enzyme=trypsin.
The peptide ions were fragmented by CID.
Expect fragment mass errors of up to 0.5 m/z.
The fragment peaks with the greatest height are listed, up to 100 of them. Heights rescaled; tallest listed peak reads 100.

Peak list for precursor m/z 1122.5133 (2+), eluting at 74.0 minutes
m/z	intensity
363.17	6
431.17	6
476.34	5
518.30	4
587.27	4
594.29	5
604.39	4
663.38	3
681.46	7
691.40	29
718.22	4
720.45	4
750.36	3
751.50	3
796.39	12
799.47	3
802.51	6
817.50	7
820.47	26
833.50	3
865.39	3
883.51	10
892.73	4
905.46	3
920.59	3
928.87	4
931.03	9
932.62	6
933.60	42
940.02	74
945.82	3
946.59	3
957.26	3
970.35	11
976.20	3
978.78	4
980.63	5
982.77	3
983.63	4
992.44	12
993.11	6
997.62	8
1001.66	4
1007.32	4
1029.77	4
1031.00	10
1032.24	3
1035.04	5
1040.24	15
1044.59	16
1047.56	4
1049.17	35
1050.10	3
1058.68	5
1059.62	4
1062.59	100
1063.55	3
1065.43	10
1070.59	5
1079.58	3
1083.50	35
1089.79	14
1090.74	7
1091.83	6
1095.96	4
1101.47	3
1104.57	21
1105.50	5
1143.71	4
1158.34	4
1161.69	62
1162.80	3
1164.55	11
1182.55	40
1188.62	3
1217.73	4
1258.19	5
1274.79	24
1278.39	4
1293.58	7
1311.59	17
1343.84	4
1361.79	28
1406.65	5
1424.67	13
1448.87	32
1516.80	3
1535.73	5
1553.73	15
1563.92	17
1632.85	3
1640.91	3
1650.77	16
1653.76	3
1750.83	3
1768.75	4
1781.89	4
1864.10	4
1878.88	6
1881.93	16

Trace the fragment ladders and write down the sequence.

For precursor m/z 1122.5133 and charge 2+: neutral mass 2243.012 Da.

From a start of water plus a proton (19.018), the y ions read from the C-terminal end:
y(n) 363.17: +344.15 = a gap (residues unknown)
y(n) 476.34: +113.17 = L/I
y(n) 604.39: +128.05 = K/Q
y(n) 691.40: +87.01 = S
y(n) 820.47: +129.07 = E
y(n) 933.60: +113.13 = L/I
y(n) 1062.59: +128.99 = E
y(n) 1161.69: +99.10 = V
y(n) 1274.79: +113.10 = L/I
y(n) 1361.79: +87.00 = S
y(n) 1448.87: +87.08 = S
y(n) 1563.92: +115.05 = D
y(n) 1650.77: +86.85 = S
y(n) 1781.89: +131.12 = M
y(n) 1878.88: +96.99 = P
The last y ion falls 365.14 short of MH+, which corresponds to a gap (residues unknown)

From a start of one proton (1.007), the b ions read from the N-terminal end:
b(n) 594.29: +593.28 = a gap (residues unknown)
b(n) 796.39: +202.10 = perhaps A + M, or C + V, or D + S, or T + T (order unknown)
b(n) 883.51: +87.12 = S
b(n) 970.35: +86.84 = S
b(n) 1083.50: +113.15 = L/I
b(n) 1182.55: +99.05 = V
b(n) 1311.59: +129.04 = E
b(n) 1424.67: +113.08 = L/I
b(n) 1553.73: +129.06 = E
b(n) 1640.91: +87.18 = S
b(n) 1768.75: +127.84 = K/Q
b(n) 1881.93: +113.18 = L/I
The last b ion falls 344.08 short of MH+ minus water, which corresponds to a gap (residues unknown)

From these steps alone: [gap 365.14]PMSDSSLVELES(K/Q)L[gap 344.15]. Read L as L or I.

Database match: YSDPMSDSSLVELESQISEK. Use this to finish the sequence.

Gap 365.14 -> YSD (365.122)
Gap 344.15 -> SEK (344.170)
Peptide mass: 2243.015 Da (calculated).

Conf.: very strong, 99%
Assigned peaks: 363.17 y3, 476.34 y4, 587.27 y5-NH3, 594.29 b5, 604.39 y5, 663.38 b6-H2O, 691.40 y6, 796.39 b7, 802.51 y7-H2O, 820.47 y7, 865.39 b8-H2O, 883.51 b8, 931.03 y17-H2O++, 933.60 y8, 940.02 y17++, 970.35 b9, 997.62 y18++, 1044.59 y9-H2O, 1062.59 y9, 1063.55 y9 iso1, 1065.43 b10-H2O, 1083.50 b10, 1143.71 y10-H2O, 1161.69 y10, 1162.80 y10 iso1, 1164.55 b11-H2O, 1182.55 b11, 1274.79 y11, 1293.58 b12-H2O, 1311.59 b12, 1343.84 y12-H2O, 1361.79 y12, 1406.65 b13-H2O, 1424.67 b13, 1448.87 y13, 1535.73 b14-H2O, 1553.73 b14, 1563.92 y14, 1632.85 y15-H2O, 1640.91 b15, 1650.77 y15, 1750.83 b16-H2O, 1768.75 b16, 1781.89 y16, 1878.88 y17, 1881.93 b17